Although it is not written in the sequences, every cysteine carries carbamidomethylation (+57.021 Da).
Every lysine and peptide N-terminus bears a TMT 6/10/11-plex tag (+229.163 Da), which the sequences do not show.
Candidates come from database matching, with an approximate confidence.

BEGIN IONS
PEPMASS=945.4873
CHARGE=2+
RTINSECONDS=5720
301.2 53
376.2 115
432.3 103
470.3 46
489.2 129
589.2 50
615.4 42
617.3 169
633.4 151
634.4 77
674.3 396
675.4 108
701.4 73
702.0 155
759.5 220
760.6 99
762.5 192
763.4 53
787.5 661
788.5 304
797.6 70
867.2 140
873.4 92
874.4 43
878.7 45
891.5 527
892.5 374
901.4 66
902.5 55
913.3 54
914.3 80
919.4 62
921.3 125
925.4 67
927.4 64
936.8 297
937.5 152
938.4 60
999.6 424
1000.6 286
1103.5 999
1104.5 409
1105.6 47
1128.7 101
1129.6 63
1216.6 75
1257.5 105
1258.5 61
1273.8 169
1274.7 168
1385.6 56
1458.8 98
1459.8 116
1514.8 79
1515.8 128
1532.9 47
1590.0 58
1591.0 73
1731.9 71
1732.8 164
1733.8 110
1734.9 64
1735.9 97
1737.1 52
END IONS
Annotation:
376.2	y1 +K
633.4	y3 +QE
762.5	y4 +E
891.5	y5 +E
1103.5	y7 +PD
1216.6	y8 +L
1273.8	y9 +G
701.4	y10(2+) +Q
1458.8	y11 +G
301.2	b1 +A
432.3	b2 +M
489.2	b3 +G
617.3	b4 +Q
674.3	b5 +G
787.5	b6 +L
999.6	b8 +PD
1128.7	b9 +E
1257.5	b10 +E
1385.6	b11 +Q
1514.8	b12 +E
615.4	y3-H2O
873.4	y5-H2O
589.2	a4
759.5	a6
936.8	p-H2O(2+)
937.5	p-NH3(2+)
634.4	y3 isotope
675.4	b5 isotope
763.4	y4 isotope
788.5	b6 isotope
892.5	y5 isotope
1000.6	b8 isotope
1104.5	y7 isotope
1129.6	b9 isotope
1258.5	b10 isotope
1274.7	y9 isotope
Top hit: AMGQGLPDEEQEK [very strong]
Mods: only the fixed ones
Formula: C74[13C]8H134N18[15N]2O28S
Bond coverage: 11 of 12
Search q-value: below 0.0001
Protein match: Ribosomal biogenesis protein LAS1L (LAS1L, Q9Y4W2)
Position in protein: 487-499
Precursor neutral mass: 1888.960 Da
Residues the ladder does not order: P7-D8

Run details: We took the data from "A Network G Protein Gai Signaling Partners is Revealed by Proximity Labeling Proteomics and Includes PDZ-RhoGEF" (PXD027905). Taxon: Homo sapiens. The study used BioID2 proximity labeling in intact cells to find proteins that selectively interact with the GTP-bound (active) form of Gαi1. Biotinylated proteins from cells expressing BioID2-tagged Gαi1 constructs, including a constitutively active mutant, were compared by TMT 10-plex quantitative proteomics. All conditions are multiplexed in one pooled, fractionated sample. Protease for the digest: trypsin. How were the spectra acquired? On Orbitrap Fusion, using CID. Fragment tolerance: 0.5 m/z.